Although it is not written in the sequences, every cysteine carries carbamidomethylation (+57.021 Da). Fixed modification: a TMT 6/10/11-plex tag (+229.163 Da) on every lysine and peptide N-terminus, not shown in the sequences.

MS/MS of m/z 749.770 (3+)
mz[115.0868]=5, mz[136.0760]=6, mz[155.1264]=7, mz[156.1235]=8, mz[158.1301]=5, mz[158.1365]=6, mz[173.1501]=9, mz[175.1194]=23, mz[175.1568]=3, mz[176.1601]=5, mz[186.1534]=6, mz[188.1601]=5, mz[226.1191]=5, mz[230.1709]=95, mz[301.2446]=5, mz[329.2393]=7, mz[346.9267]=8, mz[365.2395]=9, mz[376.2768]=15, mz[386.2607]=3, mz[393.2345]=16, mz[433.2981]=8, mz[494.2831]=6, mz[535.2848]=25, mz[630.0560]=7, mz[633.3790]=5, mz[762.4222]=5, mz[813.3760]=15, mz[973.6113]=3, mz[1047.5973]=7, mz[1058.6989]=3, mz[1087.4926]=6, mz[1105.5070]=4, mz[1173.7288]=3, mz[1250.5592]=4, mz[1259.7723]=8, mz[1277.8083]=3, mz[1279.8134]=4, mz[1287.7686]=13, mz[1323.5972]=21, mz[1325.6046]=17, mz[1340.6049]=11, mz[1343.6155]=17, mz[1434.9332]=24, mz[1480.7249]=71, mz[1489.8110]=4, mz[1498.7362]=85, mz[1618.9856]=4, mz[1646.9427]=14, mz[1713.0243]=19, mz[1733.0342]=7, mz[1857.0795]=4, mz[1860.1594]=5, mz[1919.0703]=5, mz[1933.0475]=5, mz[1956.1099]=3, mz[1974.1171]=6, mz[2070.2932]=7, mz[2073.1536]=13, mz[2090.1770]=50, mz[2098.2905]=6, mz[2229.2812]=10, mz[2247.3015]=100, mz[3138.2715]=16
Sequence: VLKKYDYDSSSVR (confidence 0.90)
Molecular formula: C93[13C]12H170N21[15N]3O29; Theoretical neutral mass: 2246.2879 Da; Backbone bonds with an ion: 5 of 12; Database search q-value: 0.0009; From protein: Protein Niban 2 (NIBAN2, Q96TA1); Residues: 476-488; Taxon: Homo sapiens; Observed mass: 2246.288 Da; Residues the ladder does not order: L2-D6, Y7-D8
Annotation:
136.08	immonium Y
175.12	y1
230.17	tag ion
301.24	a1
329.24	b1
535.28	y5
813.38	y7
1434.93	b6
1713.02	b8
1919.07	y12
1956.11	b11-H2O
1974.12	b11
2247.30	precursor

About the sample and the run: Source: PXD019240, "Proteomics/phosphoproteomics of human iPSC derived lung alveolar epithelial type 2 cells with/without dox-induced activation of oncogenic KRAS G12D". Organism of origin: Homo sapiens. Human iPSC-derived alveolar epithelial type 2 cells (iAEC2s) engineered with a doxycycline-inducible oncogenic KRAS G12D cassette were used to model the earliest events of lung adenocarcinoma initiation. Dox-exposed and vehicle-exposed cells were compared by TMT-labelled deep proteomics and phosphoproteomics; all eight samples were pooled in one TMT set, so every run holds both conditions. Sample details: strain: iPSC line with NKX2-1 GFP and SFTPC tdTomato reporters; material: iPSC-derived alveolar epithelial type 2 cells; genotype: doxycycline-inducible KRAS G12D in AAVS1; extract: whole proteome; tmt mix: doxycycline vs vehicle. enzyme=trypsin. Source instrument: Q Exactive HF-X. Where isotope peaks gave a fragment's charge, it was converted to its singly charged m/z.